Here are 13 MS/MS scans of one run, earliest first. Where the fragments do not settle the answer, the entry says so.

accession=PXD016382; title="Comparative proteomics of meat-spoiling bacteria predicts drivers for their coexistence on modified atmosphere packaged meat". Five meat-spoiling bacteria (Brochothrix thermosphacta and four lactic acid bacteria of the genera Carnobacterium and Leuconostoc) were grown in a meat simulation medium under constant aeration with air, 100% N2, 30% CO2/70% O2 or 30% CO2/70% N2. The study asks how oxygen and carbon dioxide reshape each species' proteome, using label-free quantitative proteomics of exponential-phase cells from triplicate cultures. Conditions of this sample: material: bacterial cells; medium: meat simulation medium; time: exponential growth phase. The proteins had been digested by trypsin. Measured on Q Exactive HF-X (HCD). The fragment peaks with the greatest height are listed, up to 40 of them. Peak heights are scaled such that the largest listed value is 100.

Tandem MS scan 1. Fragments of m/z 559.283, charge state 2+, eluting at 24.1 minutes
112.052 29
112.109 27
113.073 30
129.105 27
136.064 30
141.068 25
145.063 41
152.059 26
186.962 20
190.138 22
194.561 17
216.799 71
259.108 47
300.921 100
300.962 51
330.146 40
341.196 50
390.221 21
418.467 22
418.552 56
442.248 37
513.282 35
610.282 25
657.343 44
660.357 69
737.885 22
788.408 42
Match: SGNAQFATHGK
Assignment confidence: firm, 99%
PTMs: none
Elemental formula: C47H72N16O16
Theoretical neutral mass: 1116.5312 Da
Share of listed intensity explained: 34%
From protein: lipoate--protein ligase (lplJ, A0A1D2LUD1)
Precursor neutral mass: 1116.551 Da
Cleavage: one end was not made by the enzyme
Residues the ladder does not order: S1-G2, H9-K11
Marked peaks:
* 341.196 = y3+ +HGK
* 442.248 = y4+ +T
* 513.282 = y5+ +A
* 660.357 = y6+ +F
* 145.063 = b2+ +SG
* 259.108 = b3+ +N
* 330.146 = b4+ +A
* 129.105 = y1-H2O+

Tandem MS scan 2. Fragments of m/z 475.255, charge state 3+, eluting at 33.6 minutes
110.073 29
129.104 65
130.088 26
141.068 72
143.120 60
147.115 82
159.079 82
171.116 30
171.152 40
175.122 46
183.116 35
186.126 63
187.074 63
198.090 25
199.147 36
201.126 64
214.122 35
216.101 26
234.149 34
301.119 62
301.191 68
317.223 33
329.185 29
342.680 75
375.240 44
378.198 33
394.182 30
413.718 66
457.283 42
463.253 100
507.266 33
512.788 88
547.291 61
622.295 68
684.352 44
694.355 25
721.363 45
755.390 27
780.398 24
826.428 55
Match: GENVVVAAHGN[Deamidated]SLR
Assignment confidence: firm, 98%
PTMs: deamidation on N11
Elemental formula: C59H98N20O21
Theoretical neutral mass: 1422.7215 Da
Share of listed intensity explained: 63%
From protein: 2,3-bisphosphoglycerate-dependent phosphoglycerate mutase (gpmA, A0A1D2LKI9)
Precursor neutral mass: 1422.743 Da
Residues the ladder does not order: G1-E2, G10-N11, S12-L13
Marked peaks:
* 175.122 = y1+ +R
* 375.240 = y3+ +SL
* 547.291 = y5+ +GN[Deamidated]
* 684.352 = y6+ +H
* 342.680 = y6++
* 755.390 = y7+ +A
* 378.198 = y7++
* 826.428 = y8+ +A
* 413.718 = y8++
* 463.253 = y9++ +V
* 512.788 = y10++ +V
* 187.074 = b2+ +GE
* 301.119 = b3+ +N
* 159.079 = a2+
* 143.120 = int. VA-CO
* 171.116 = int. VA
* 171.152 = int. VV-CO
* 183.116 = int. SL-H2O
* 186.126 = int. NV-CO
* 199.147 = int. VV
* 201.126 = int. SL
* 214.122 = int. NV
* 110.073 = imm. H

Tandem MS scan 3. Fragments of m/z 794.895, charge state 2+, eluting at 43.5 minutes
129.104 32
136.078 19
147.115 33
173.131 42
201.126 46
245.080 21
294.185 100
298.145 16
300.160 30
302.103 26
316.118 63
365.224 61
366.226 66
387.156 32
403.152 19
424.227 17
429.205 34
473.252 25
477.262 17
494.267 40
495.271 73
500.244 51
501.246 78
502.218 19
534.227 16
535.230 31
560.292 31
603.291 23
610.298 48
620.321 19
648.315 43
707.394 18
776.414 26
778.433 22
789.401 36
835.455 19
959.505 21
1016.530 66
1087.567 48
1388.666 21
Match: VTDGEAGGITQHIGAY
Assignment confidence: good, 90%
PTMs: none
Elemental formula: C68H105N19O25
Theoretical neutral mass: 1587.7529 Da
Share of listed intensity explained: 28%
From protein: Translation initiation factor IF-2 (infB, A0A1D2K5S3)
Precursor neutral mass: 1587.775 Da
Cleavage: one end was not made by the enzyme
Residues the ladder does not order: V1-T2, D3-E5, G8-I9, T10-Q11, H12-Y16
Marked peaks:
* 560.292 = y5+
* 789.401 = y7+ +TQ
* 959.505 = y9+ +GI
* 1016.530 = y10+ +G
* 1087.567 = y11+ +A
* 1388.666 = y14+ +DGE
* 201.126 = b2+ +VT
* 502.218 = b5+ +DGE
* 298.145 = b3-H2O+
* 173.131 = a2+
* 302.103 = int. DGE
* 403.152 = int. TDGE
* 136.078 = imm. Y

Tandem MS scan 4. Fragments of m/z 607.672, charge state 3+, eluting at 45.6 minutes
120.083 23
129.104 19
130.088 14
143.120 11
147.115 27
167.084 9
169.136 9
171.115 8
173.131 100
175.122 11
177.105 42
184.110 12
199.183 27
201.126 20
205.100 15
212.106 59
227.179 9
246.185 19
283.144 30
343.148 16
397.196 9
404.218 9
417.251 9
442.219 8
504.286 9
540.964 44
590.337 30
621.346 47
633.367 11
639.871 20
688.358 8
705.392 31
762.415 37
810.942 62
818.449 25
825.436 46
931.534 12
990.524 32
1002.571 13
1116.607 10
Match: SIPNMVVIRPAD[Dehydrated]GNEVK
Assignment confidence: speculative, 25%
Not ruled out: SIPNMVVIRPADGNE[Dehydrated]VK (speculative, 15%)
Precursor neutral mass: 1819.994 Da
Marked peaks for the first candidate:
* 147.115 = y1+ +K
* 246.185 = y2+ +V
* 590.337 = y11++
* 639.871 = y12++ +V
* 705.392 = y13++ +M
* 762.415 = y14++ +N
* 810.942 = y15++ +P
* 540.964 = y15+++
* 201.126 = b2+ +SI
* 129.104 = y1-H2O+
* 130.088 = y1-NH3+
* 173.131 = a2+
* 343.148 = int. PNM
* 442.219 = int. PNMV

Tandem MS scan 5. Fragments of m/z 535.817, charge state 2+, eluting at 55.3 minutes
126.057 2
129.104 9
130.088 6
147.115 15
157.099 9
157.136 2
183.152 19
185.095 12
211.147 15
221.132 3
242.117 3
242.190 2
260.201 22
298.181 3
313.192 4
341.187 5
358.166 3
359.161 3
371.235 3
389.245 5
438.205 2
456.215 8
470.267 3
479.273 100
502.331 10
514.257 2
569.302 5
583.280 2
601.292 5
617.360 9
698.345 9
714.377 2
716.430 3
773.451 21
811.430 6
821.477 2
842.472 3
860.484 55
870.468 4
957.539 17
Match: LPSGVDIEIK
Assignment confidence: firm, 99%
PTMs: none
Elemental formula: C48H83N11O16
Theoretical neutral mass: 1069.6019 Da
Share of listed intensity explained: 91%
Precursor neutral mass: 1069.619 Da
Cleavage: one end was not made by the enzyme
Residues the ladder does not order: none
Marked peaks:
* 147.115 = y1+ +K
* 260.201 = y2+ +I
* 389.245 = y3+ +E
* 502.331 = y4+ +I
* 617.360 = y5+ +D
* 716.430 = y6+ +V
* 773.451 = y7+ +G
* 860.484 = y8+ +S
* 957.539 = y9+ +P
* 479.273 = y9++
* 211.147 = b2+ +LP
* 298.181 = b3+ +S
* 569.302 = b6+ +GVD
* 811.430 = b8+ +IE
* 129.104 = y1-H2O+
* 130.088 = y1-NH3+
* 242.190 = y2-H2O+
* 371.235 = y3-H2O+
* 842.472 = y8-H2O+
* 470.267 = y9-H2O++
* 183.152 = a2+
* 157.099 = int. GV
* 185.095 = int. PS
* 242.117 = int. PSG
* 341.187 = int. PSGV
* 358.166 = int. DIE
* 359.161 = int. SGVD
* 456.215 = int. PSGVD

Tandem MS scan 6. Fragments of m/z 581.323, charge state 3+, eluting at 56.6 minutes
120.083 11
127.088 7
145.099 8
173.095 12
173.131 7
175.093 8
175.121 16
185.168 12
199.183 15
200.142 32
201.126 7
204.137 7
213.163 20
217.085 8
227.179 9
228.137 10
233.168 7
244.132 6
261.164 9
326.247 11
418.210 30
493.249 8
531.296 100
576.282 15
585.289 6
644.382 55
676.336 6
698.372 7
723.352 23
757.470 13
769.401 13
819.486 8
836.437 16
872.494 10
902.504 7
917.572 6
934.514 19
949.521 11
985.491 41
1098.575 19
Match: AM[Oxidation]LRD[Dehydrated]LATDLIINER
Assignment confidence: good, 85%
PTMs: oxidation on M2 and dehydration on D5
Elemental formula: C74H128N22O24S
Theoretical neutral mass: 1740.9193 Da
Share of listed intensity explained: 63%
From protein: Large ribosomal subunit protein bL17 (rplQ, A0A1D2LJE7)
Precursor neutral mass: 1740.947 Da
Residues the ladder does not order: A1-D5, A7-T8, N13-E14
Marked peaks:
* 175.121 = y1+ +R
* 418.210 = y3+ +NE
* 531.296 = y4+ +I
* 644.382 = y5+ +I
* 757.470 = y6+ +L
* 872.494 = y7+ +D
* 585.289 = b5+
* 698.372 = b6+ +L
* 985.491 = b9+ +ATD
* 493.249 = b9++
* 1098.575 = b10+ +L
* 145.099 = int. AT-CO
* 173.095 = int. AT
* 199.183 = int. LI-CO
* 200.142 = int. IN-CO
* 217.085 = int. TD
* 227.179 = int. LI
* 228.137 = int. IN

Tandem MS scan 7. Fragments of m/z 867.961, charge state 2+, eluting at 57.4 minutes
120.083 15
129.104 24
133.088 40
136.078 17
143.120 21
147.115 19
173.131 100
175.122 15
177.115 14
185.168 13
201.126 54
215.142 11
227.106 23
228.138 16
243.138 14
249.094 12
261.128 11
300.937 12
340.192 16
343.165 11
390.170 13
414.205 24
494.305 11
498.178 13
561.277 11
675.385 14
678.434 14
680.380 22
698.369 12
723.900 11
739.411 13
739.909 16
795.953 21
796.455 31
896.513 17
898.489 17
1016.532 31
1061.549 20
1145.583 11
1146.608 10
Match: [Carbamidomethyl]-IGADFLYSLGTLHDR
Assignment confidence: fair, 70%
Precursor neutral mass: 1733.907 Da
Marked peaks:
* 175.122 = y1+ +R
* 698.369 = y6+
* 898.489 = y8+ +SL
* 1061.549 = y9+ +Y
* 228.138 = b2+ +[Carbamidomethyl]-IG
* 414.205 = b4+ +AD
* 561.277 = b5+ +F
* 143.120 = a1+
* 120.083 = imm. F
* 136.078 = imm. Y

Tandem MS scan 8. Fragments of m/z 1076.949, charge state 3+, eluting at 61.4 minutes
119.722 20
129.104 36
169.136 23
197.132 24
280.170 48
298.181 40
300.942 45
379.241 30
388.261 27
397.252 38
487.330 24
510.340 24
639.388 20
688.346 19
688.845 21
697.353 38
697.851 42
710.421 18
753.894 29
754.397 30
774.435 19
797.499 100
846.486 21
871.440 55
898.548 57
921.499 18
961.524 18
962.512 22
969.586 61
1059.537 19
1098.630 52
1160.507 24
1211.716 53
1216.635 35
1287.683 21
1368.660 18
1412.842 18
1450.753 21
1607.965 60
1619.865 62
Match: KVGM[Oxidation]TQIFTANGELIPVTVIEATPNVVLQK at M+2
Assignment confidence: good, 90%
PTMs: oxidation on M4
Elemental formula: C145H244N36O44S
Theoretical neutral mass: 3225.7683 Da
Share of listed intensity explained: 70%
From protein: Large ribosomal subunit protein uL3 (rplC, A0A1D2JVA2)
Precursor neutral mass: 3227.825 Da (M+2 peak)
Residues the ladder does not order: K1-I7, T9-E13, P16-V19, P24-V26, L28-K30
Marked peaks:
* 388.261 = y3+ +LQK
* 487.330 = y4+ +V
* 797.499 = y7+ +PNV
* 898.548 = y8+ +T
* 969.586 = y9+ +A
* 1098.630 = y10+ +E
* 1211.716 = y11+ +I
* 1607.965 = y15+
* 774.435 = b7+
* 921.499 = b8+ +F
* 697.353 = b13++
* 753.894 = b14++ +L
* 1619.865 = b15+ +I
* 129.104 = y1-H2O+
* 688.346 = b13-H2O++
* 688.845 = b13-NH3++
* 169.136 = int. PV-CO
* 197.132 = int. PV
* 280.170 = int. PVT-H2O
* 298.181 = int. PVT
* 397.252 = int. PVTV
* 510.340 = int. PVTVI
* 697.851 = b13++ iso1
* 754.397 = b14++ iso1

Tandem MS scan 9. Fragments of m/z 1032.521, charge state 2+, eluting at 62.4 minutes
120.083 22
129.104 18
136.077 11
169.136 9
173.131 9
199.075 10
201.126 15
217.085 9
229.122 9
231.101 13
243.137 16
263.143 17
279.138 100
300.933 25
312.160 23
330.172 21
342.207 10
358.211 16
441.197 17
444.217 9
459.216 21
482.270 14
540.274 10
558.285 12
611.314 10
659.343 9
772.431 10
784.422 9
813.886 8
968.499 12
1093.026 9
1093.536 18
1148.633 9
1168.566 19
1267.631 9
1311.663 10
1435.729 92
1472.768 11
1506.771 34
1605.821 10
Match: ESLEVAPAVAEYLTFD[Dehydrated]AEK
Assignment confidence: speculative, 25%
Not ruled out: ESLEVAPAVAEYLTFDAE[Dehydrated]K (speculative, 10%)
Precursor neutral mass: 2063.027 Da
Marked peaks for the first candidate:
* 444.217 = y4+
* 968.499 = y8+
* 1168.566 = y10+ +AE
* 1267.631 = y11+ +V
* 1435.729 = y13+ +PA
* 1506.771 = y14+ +A
* 1605.821 = y15+ +V
* 217.085 = b2+ +ES
* 330.172 = b3+ +L
* 459.216 = b4+ +E
* 558.285 = b5+ +V
* 129.104 = y1-H2O+
* 199.075 = b2-H2O+
* 312.160 = b3-H2O+
* 540.274 = b5-H2O+
* 611.314 = b6-H2O+
* 173.131 = int. SL-CO
* 201.126 = int. SL
* 229.122 = int. EV
* 243.137 = int. LE
* 342.207 = int. LEV
* 120.083 = imm. F
* 136.077 = imm. Y

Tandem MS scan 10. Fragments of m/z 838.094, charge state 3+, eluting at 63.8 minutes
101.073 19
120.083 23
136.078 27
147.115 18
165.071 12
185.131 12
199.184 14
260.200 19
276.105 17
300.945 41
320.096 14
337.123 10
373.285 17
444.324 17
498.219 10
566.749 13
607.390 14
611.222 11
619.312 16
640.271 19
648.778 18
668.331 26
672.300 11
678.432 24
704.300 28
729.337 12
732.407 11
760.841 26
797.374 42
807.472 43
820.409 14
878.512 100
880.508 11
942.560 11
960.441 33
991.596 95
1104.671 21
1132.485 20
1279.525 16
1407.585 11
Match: M[Oxidation]VHNGIEYGDMQLIAESYALLK at M+1
Assignment confidence: fair, 80%
Not ruled out: MVH[Oxidation]NGIEYGDMQLIAESYALLK at M+1 (speculative, 5%)
Precursor neutral mass: 2511.260 Da (M+1 peak)
Marked peaks for the first candidate:
* 147.115 = y1+ +K
* 260.200 = y2+ +L
* 373.285 = y3+ +L
* 444.324 = y4+ +A
* 607.390 = y5+ +Y
* 498.219 = b4+
* 668.331 = b6+ +GI
* 797.374 = b7+ +E
* 960.441 = b8+ +Y
* 1132.485 = b10+ +GD
* 566.749 = b10++
* 101.073 = imm. Q
* 136.078 = imm. Y

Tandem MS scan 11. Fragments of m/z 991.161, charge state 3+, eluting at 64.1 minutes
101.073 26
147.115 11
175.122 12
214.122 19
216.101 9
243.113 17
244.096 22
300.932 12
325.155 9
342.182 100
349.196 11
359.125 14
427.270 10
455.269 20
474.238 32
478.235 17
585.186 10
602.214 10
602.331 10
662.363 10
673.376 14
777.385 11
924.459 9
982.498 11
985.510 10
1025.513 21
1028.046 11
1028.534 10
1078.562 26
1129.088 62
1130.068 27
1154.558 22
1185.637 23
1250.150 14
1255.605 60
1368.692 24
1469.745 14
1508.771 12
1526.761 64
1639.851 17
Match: NEN[Deamidated]NEITTDDIQDVIEAAQAIAKPSDR
Assignment confidence: good, 85%
PTMs: deamidation on N3
Elemental formula: C122H199N35O51
Theoretical neutral mass: 2970.4054 Da
Share of listed intensity explained: 47%
From protein: Cell division protein FtsA (ftsA, A0A1D2LTL3)
Precursor neutral mass: 2970.461 Da
Residues the ladder does not order: N1-E2, D9-I21, P24-D26
Marked peaks:
* 175.122 = y1+ +R
* 474.238 = y4+ +PSD
* 602.331 = y5+ +K
* 673.376 = y6+ +A
* 1028.046 = y19++
* 1078.562 = y20++ +T
* 1129.088 = y21++ +T
* 1185.637 = y22++ +I
* 1250.150 = y23++ +E
* 244.096 = b2+ +NE
* 359.125 = b3+ +N[Deamidated]
* 602.214 = b5+ +NE
* 585.186 = b5-NH3+
* 216.101 = a2+
* 342.182 = int. AAQA
* 101.073 = imm. Q

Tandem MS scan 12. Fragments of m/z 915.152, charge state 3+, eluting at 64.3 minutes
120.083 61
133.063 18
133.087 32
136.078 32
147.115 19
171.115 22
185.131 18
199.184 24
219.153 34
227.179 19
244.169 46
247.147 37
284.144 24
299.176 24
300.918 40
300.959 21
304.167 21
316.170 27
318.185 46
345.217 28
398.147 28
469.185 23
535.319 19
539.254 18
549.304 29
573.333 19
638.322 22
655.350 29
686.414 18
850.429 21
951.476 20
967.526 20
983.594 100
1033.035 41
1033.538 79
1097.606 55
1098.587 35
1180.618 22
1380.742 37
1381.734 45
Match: QGIADAVIAAGLTDAEN[Deamidated]M[Oxidation]PSIILDTPK at M+2
Assignment confidence: fair, 65%
Not ruled out: QGIADAVIAAGLTDAENM[Oxidation]PSIILDTPK at M+3 (speculative, 25%)
From protein: Arginine--tRNA ligase (argS, A0A2X0RJB0)
Precursor neutral mass: 2742.434 Da (M+2 peak)
Marked peaks for the first candidate:
* 147.115 = y1+ +K
* 244.169 = y2+ +P
* 345.217 = y3+ +T
* 573.333 = y5+ +LD
* 686.414 = y6+ +I
* 983.594 = y9+ +PSI
* 299.176 = b3+ +QGI
* 655.350 = b7+
* 1381.734 = y13-CH4SO+
* 539.254 = b6-NH3+
* 638.322 = b7-NH3+

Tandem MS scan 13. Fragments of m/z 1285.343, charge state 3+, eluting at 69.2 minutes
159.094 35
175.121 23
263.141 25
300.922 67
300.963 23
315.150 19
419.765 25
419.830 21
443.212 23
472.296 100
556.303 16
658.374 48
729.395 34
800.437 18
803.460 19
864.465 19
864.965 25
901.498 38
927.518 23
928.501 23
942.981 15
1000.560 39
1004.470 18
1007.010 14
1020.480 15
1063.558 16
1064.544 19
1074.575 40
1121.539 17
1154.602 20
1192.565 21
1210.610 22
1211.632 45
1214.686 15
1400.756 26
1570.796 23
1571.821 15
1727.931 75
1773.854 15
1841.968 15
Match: LLHPFM[Oxidation]PFVTEEIWQQLPTEGETIVTAAWPTVR at M+1
Assignment confidence: fair, 80%
Precursor neutral mass: 3853.007 Da (M+1 peak)
Marked peaks:
* 175.121 = y1+ +R
* 472.296 = y4+ +PTV
* 658.374 = y5+ +W
* 729.395 = y6+ +A
* 800.437 = y7+ +A
* 901.498 = y8+ +T
* 1000.560 = y9+ +V
* 1214.686 = y11+ +TI
* 1400.756 = y13+ +GE
* 1727.931 = y16+ +PTE
* 864.465 = y16++
* 1570.796 = b13+
* 942.981 = b15++ +WQ
* 1007.010 = b16++ +Q
* 1063.558 = b17++ +L
* 315.150 = int. WQ
* 159.094 = imm. W
* 864.965 = y16++ iso1